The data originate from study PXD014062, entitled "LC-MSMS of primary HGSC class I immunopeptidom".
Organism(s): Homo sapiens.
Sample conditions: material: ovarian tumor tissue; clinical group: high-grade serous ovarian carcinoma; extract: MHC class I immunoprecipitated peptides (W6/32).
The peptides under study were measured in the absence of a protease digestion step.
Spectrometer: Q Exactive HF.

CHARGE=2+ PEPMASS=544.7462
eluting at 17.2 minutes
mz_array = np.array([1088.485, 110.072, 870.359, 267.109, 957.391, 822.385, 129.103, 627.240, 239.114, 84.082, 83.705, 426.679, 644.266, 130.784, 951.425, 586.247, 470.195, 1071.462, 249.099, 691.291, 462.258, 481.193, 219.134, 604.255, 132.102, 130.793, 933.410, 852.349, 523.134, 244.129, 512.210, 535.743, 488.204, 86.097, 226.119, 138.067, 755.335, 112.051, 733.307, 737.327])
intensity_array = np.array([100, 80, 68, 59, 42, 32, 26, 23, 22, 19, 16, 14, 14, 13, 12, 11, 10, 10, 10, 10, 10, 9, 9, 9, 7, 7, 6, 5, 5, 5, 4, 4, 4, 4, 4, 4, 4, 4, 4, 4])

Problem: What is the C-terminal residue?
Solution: It is leucine or isoleucine (L/I).

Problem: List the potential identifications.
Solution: {"HESASDKDSL": "confident, 99%"}

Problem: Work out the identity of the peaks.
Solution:
immonium K-NH3 84.082
immonium L/I 86.097
immonium H 110.072
y1 132.102
y2 219.134
a2 239.114
int(DK) 244.129
b2-H2O 249.099
b2 267.109
b8-H2O++ 426.679
y4 462.258
b9-H2O++ 470.195
b5 512.210
precursor-H2O++ 535.743
b6 627.240
b7-H2O 737.327
b7 755.335
y8 822.385
b8-H2O 852.349
b8 870.359
y9-H2O 933.410
y9 951.425
b9 957.391
precursor 1088.485

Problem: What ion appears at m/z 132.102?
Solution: m/z 132.102 = y1; the last residue (L), charge 1+.

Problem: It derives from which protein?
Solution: Protein PRRC2C (PRRC2C, Q9Y520), residues 1272 to 1281.

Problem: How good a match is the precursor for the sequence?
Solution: With a calculated m/z of 544.7464, the error comes to -0.3 ppm.